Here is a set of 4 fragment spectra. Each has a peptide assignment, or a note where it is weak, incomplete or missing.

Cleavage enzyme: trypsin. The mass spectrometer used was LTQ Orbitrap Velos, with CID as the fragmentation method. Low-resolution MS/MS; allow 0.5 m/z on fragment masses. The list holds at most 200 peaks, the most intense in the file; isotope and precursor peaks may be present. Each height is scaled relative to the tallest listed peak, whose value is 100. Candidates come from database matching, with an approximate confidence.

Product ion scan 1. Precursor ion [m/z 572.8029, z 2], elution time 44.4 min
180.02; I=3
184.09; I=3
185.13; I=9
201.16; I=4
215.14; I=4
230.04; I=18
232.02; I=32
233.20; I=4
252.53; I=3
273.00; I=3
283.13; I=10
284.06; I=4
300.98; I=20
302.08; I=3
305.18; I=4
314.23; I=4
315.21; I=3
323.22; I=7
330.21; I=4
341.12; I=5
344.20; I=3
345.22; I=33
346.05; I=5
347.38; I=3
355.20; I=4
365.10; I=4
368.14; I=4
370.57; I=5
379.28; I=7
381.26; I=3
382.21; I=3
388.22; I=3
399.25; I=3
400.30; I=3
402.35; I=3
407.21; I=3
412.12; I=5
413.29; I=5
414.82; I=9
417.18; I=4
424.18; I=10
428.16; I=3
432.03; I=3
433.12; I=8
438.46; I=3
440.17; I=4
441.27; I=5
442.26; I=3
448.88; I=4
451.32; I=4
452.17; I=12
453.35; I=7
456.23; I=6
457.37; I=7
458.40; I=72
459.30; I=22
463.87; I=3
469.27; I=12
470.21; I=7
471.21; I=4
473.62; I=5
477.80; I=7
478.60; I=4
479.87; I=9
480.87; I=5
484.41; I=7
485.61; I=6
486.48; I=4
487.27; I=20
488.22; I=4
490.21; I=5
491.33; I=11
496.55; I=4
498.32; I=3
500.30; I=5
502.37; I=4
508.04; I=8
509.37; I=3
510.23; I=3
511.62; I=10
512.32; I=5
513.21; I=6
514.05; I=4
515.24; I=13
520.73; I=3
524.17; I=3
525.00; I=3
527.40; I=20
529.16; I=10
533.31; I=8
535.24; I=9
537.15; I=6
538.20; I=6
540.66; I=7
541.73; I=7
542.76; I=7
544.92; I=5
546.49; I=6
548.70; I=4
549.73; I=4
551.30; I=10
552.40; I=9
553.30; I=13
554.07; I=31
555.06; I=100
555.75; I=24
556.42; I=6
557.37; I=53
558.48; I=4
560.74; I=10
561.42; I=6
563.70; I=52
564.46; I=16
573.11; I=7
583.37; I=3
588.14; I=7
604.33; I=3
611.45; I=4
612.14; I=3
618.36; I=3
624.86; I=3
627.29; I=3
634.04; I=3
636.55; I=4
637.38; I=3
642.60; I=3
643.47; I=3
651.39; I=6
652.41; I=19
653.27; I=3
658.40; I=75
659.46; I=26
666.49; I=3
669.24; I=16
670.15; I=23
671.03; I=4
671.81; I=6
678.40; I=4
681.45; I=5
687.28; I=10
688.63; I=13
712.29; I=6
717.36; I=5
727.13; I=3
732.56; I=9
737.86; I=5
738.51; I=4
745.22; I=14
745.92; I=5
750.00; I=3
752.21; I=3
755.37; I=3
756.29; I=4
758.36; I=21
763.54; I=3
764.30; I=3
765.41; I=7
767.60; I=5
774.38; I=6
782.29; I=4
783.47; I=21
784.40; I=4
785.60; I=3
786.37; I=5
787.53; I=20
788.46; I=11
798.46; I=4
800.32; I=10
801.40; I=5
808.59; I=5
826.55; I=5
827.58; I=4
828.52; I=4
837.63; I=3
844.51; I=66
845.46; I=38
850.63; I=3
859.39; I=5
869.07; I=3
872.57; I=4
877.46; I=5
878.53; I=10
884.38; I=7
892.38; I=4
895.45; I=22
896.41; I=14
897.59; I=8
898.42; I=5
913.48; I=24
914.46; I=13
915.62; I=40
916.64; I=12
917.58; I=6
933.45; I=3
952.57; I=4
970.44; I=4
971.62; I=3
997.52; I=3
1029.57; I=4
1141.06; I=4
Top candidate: NN[Deamidated]AGETVLLGR (50%); N[Deamidated]NAGETVLLGR (50%)
Localization is not certain.
Peak assignments for the first candidate: b2 230.04 | y2 232.02 | b3-18 283.13 | b3 300.98 | b4-17 341.12 | y3 345.22 | y4 458.40 | y4+i 459.30 | b5-18 469.27 | b5 487.27 | b5+i 488.22 | y5 557.37 | y5+i 558.48 | precursor-18^2 563.70 | b6 588.14 | y6 658.40 | y6+i 659.46 | b7-18 669.24 | b7 687.28 | y7 787.53 | y7+i 788.46 | b8 800.32 | b8+i 801.40 | y8 844.51 | y8+i 845.46 | b9-18 895.45 | b9 913.48 | b9+i 914.46 | y9 915.62 | y9+i 916.64 | b10 970.44 | b10+i 971.62

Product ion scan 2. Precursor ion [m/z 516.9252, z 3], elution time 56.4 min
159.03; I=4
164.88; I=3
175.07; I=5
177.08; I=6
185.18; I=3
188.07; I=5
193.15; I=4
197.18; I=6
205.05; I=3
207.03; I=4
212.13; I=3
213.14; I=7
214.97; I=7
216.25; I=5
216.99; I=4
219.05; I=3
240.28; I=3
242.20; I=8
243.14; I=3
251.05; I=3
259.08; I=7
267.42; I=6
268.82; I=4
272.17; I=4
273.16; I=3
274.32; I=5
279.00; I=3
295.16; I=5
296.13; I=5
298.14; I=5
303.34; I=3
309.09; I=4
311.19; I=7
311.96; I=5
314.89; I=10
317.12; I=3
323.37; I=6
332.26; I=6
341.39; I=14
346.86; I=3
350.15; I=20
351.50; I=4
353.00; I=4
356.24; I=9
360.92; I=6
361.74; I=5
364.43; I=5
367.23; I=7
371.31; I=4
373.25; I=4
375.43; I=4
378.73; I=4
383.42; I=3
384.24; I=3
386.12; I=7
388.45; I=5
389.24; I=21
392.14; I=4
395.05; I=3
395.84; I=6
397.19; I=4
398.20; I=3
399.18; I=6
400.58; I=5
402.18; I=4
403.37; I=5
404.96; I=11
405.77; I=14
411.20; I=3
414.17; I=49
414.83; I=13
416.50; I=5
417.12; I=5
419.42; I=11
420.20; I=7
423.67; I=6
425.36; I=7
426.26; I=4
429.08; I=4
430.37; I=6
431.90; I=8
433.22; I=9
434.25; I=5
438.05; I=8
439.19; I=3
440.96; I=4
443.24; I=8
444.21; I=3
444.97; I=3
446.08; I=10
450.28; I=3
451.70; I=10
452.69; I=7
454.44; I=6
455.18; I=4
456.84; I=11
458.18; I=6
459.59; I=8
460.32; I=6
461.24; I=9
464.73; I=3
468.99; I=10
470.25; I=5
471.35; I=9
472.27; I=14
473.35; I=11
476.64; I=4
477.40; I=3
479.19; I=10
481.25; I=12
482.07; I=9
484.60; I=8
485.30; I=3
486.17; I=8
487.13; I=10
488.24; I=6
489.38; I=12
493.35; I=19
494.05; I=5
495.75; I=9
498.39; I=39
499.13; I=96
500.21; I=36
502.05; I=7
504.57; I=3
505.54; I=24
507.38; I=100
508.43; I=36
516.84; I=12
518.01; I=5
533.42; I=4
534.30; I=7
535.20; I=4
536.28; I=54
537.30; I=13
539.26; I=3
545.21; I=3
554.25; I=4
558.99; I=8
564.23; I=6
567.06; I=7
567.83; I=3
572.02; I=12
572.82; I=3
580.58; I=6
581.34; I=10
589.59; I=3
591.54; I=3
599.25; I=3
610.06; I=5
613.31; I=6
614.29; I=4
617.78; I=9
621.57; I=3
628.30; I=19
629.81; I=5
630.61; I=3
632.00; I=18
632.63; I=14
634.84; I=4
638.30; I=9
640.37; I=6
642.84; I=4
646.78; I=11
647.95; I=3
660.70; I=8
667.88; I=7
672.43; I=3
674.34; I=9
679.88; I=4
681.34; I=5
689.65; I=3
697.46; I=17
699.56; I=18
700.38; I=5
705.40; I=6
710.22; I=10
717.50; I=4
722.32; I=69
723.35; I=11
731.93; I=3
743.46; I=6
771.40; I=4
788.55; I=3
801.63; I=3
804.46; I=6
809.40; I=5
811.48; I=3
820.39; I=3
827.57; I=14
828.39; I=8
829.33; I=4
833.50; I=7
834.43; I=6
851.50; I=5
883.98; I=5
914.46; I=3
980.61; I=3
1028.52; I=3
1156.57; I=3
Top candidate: ERNVQ[Deamidated]AQWFDVR (65%); ERN[Deamidated]VQAQWFDVR (30%)
Localization is not certain.
Peak assignments for the first candidate: y1 175.07 | b5^2 314.89 | b6-18^2 341.39 | b6^2 350.15 | y3 389.24 | b7^2 414.17 | y7^2 461.24 | b4-18 481.25 | b8-18^2 498.39 | b4 499.13 | b4+i 500.21 | b8^2 507.38 | y4 536.28 | y4+i 537.30 | b9-18^2 572.02 | b5 628.30 | y10^2 632.63 | b10^2 638.30 | y11^2 710.22 | y5 722.32 | y5+i 723.35

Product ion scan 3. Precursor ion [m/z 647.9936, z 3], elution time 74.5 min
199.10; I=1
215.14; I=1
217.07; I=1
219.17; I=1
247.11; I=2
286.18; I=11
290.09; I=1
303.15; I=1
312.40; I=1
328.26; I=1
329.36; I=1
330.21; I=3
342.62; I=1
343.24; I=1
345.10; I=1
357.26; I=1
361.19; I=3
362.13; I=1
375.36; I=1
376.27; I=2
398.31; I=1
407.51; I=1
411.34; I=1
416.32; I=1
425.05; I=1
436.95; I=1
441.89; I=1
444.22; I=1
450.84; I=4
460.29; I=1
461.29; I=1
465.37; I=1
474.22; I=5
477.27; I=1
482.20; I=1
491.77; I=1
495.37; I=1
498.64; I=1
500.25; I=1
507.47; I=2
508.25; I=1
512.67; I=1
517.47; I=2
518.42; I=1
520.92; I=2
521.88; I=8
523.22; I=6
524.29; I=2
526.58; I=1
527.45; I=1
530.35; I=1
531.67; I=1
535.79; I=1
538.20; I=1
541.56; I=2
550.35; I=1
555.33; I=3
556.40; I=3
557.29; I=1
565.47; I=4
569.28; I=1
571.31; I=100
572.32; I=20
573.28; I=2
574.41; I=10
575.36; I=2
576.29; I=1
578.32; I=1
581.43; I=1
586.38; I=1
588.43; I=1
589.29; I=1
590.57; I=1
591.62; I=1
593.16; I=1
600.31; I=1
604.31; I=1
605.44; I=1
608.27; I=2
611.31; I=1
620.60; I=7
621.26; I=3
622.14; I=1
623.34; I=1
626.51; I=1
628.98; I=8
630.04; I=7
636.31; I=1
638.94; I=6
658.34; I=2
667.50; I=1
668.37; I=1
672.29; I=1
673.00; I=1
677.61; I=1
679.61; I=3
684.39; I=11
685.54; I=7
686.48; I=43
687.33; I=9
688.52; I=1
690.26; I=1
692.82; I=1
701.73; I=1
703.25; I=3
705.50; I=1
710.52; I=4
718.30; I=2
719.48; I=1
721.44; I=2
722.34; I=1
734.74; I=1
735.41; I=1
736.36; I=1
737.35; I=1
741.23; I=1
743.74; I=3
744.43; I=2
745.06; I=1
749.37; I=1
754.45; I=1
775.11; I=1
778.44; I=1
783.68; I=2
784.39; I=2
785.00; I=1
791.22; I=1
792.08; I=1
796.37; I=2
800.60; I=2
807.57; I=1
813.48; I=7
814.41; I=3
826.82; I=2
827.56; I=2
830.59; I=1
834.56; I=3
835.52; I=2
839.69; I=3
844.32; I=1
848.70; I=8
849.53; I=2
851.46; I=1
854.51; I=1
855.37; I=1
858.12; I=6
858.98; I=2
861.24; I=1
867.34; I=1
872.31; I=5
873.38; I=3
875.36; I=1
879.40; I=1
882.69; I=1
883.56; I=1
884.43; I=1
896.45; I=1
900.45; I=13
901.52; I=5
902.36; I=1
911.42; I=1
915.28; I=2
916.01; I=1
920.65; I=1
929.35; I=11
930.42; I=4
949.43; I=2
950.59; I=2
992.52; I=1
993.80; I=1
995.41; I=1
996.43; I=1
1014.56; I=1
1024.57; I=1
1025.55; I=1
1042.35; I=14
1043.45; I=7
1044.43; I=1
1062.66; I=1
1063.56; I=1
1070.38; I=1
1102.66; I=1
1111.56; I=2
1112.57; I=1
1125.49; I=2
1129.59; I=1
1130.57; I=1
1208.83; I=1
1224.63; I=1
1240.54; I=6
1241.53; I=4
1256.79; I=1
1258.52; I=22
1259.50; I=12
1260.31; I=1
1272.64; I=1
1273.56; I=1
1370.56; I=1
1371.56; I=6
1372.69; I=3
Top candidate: not identified

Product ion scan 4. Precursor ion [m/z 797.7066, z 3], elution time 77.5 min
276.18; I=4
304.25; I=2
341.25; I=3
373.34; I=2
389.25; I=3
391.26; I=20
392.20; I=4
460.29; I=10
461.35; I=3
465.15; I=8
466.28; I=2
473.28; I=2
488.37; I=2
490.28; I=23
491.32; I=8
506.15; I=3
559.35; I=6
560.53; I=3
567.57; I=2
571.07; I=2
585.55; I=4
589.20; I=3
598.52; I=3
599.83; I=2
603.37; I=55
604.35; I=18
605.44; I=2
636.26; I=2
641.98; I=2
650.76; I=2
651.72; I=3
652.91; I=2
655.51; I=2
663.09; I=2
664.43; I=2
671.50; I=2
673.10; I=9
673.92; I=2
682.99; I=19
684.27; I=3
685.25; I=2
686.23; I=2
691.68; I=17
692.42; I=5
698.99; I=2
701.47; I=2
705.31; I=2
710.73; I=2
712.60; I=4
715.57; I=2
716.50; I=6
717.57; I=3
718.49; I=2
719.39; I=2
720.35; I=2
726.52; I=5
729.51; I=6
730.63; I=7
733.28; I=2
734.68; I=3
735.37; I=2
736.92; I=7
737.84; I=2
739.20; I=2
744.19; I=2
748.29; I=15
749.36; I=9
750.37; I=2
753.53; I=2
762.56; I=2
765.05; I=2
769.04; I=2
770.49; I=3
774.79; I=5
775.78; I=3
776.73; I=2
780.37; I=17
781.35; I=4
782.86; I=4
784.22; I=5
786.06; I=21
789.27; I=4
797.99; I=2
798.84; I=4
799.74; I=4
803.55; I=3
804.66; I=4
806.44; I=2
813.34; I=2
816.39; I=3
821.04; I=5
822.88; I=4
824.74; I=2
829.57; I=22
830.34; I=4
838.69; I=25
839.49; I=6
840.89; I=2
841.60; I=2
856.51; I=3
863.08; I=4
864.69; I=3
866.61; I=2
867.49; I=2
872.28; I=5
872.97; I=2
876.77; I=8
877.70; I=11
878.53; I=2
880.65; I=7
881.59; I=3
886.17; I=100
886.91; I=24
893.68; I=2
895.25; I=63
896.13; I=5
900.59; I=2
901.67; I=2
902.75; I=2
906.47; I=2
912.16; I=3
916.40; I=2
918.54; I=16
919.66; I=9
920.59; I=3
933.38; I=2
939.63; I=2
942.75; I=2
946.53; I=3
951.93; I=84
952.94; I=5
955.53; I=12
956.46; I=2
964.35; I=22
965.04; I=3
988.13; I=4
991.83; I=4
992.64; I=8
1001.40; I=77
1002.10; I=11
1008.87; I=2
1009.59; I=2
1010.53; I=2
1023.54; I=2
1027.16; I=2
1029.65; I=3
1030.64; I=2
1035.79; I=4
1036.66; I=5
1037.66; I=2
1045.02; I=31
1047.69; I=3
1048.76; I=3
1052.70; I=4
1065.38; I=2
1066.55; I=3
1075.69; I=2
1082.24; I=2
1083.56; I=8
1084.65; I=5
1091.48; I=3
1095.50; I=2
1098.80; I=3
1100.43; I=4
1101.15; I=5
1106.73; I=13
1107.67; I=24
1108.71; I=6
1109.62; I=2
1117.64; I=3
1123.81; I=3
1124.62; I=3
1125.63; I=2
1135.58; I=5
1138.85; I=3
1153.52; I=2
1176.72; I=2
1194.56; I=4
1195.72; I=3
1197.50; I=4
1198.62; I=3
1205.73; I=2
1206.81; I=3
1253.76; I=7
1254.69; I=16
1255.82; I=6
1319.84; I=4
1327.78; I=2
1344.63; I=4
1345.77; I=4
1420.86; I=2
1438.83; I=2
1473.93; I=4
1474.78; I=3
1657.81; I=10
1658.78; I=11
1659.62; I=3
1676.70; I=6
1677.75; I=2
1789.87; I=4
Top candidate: VAFM[Oxidation]PWN[Deamidated]GYNFEDSILVSER (80%); VAFM[Oxidation]PWNGYN[Deamidated]FEDSILVSER (15%)
Localization is not certain.
Peak assignments for the first candidate: y2 304.25 | y3 391.26 | y3+i 392.20 | b4 465.15 | b4+i 466.28 | y4 490.28 | y4+i 491.32 | y5 603.37 | y5+i 604.35 | b11^2 673.10 | y6 716.50 | y6+i 717.57 | b6 748.29 | b6+i 749.36 | b13-18^2 786.06 | y7 803.55 | b14-18^2 829.57 | b14^2 838.69 | b15-18^2 886.17 | b15^2 895.25 | y8 918.54 | y8+i 919.66 | y16^2 964.35 | b17^2 1001.40 | b9 1083.56 | b9+i 1084.65 | y10 1194.56 | y10+i 1195.72 | b10 1197.50 | b10+i 1198.62 | b11 1344.63 | b11+i 1345.77